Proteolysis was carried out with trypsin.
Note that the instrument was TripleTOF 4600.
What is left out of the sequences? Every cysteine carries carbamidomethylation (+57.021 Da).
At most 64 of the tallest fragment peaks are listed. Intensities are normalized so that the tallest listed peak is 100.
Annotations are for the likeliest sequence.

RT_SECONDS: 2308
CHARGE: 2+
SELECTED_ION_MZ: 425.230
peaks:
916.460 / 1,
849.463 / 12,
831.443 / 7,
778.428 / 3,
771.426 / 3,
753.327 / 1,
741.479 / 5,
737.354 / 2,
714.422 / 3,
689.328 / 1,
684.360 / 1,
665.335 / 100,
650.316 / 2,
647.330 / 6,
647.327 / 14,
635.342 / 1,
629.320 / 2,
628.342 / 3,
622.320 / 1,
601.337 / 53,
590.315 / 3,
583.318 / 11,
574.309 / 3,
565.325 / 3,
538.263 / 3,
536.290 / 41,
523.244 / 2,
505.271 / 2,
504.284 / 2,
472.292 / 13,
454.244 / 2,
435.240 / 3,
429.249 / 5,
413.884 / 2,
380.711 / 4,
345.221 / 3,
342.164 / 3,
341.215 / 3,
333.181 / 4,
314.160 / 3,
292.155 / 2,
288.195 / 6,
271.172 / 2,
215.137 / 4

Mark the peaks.
271.17 = y2-NH3+, 380.71 = y6-H2O++, 435.24 = y3+, 472.29 = y4-CH4SO+, 536.29 = y4+, 647.33 = y5-H2O+, 665.34 = y5+, 778.43 = y6+

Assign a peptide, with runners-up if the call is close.
ALETM[Oxidation]IR
Match confidence: 95%

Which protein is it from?
Maternal DNA replication licensing factor mcm3 (mmcm3, P49739), residues 617 to 623.